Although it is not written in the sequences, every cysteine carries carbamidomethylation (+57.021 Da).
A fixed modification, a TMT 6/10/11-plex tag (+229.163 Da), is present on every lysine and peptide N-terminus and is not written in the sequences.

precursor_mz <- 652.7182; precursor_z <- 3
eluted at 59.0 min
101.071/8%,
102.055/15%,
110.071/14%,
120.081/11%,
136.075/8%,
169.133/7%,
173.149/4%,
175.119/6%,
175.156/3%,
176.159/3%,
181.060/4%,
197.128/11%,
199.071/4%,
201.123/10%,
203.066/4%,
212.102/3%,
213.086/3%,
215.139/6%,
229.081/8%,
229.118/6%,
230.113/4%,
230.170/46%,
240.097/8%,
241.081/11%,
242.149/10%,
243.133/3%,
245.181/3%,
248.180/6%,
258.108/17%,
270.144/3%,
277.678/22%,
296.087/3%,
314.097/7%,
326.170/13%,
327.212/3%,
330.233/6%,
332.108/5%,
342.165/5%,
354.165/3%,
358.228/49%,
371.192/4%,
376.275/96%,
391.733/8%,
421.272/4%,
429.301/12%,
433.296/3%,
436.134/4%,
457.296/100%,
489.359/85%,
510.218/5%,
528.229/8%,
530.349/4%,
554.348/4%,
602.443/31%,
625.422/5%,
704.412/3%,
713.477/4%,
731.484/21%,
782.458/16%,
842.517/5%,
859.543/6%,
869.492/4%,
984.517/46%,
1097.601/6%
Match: QVPVESDLQEIIK
Estimated confidence: very high, 99%
PTMs: only the fixed ones
Chemical formula: C82[13C]8H152N18[15N]2O27
Calculated monoisotopic mass: 1955.1345 Da
Mass error: -0.9 ppm
Matched intensity: 81%
Backbone bonds with an ion: 11 of 12
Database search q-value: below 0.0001
Measured neutral mass: 1955.133 Da
Order taken from the database: V4-E5
Matched peaks: [(457.296, "b2"), (376.275, "y1"), (489.359, "y2"), (358.228, "b1"), (984.517, "b7"), (230.170, "tag ion"), (602.443, "y3"), (731.484, "y4"), (258.108, "internal QE"), (782.458, "b5"), (102.055, "immonium E"), (326.170, "internal PVE"), (429.301, "a2"), (197.128, "internal VP"), (201.123, "internal VE-CO"), (242.149, "internal LQ"), (240.097, "internal QE-H2O"), (528.229, "internal PVESD"), (101.071, "immonium Q"), (169.133, "internal VP-CO"), (314.097, "internal ESD-H2O"), (330.233, "a1"), (1097.601, "b8"), (859.543, "y5"), (229.118, "internal VE"), (215.139, "internal EI-CO"), (842.517, "y5-NH3"), (332.108, "internal ESD"), (230.113, "internal QE-CO"), (371.192, "internal LQE"), (203.066, "internal SD"), (869.492, "b6"), (554.348, "b3"), (713.477, "y4-H2O"), (421.272, "y5-H2O++"), (245.181, "y2++"), (243.133, "internal EI")]

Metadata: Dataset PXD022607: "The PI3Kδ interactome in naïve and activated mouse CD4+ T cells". Taxon: Mus musculus. Recorded for this sample: material: CD4+ T cell blasts; extract: streptavidin affinity purification; mixed: p110δ-AviTag vs control pull-down, unstimulated vs TCR-stimulated. Protease used: trypsin. Instrument: Q Exactive Plus (fragmentation by HCD).